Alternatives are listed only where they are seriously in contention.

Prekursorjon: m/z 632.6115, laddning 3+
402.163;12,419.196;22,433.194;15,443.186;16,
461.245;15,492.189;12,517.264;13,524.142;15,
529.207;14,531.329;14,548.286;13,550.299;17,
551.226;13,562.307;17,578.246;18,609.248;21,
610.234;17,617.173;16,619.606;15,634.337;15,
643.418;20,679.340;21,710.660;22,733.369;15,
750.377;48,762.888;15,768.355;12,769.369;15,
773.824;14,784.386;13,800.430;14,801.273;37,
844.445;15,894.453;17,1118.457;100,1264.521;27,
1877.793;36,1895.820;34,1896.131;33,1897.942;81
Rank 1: HM(+15.99)NADTDYS(-18.01)IAEAAFNK, 0.35 / anything else, 0.65
Fragment assignments: 550.299 is y5; 609.248 is b11^2; 679.340 is y6; 750.377 is y7; 1895.820 is precursor

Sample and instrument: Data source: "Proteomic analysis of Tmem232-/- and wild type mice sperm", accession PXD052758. Sample from Mus musculus. Conditions of this sample: material: sperm from caudal epididymis; time: 8 weeks old; multiplexed genotypes: Tmem232 knockout and wild type. Digestion of the proteins employed trypsin. Spectra from timsTOF Pro. Where isotope peaks gave a fragment's charge, it was converted to its singly charged m/z.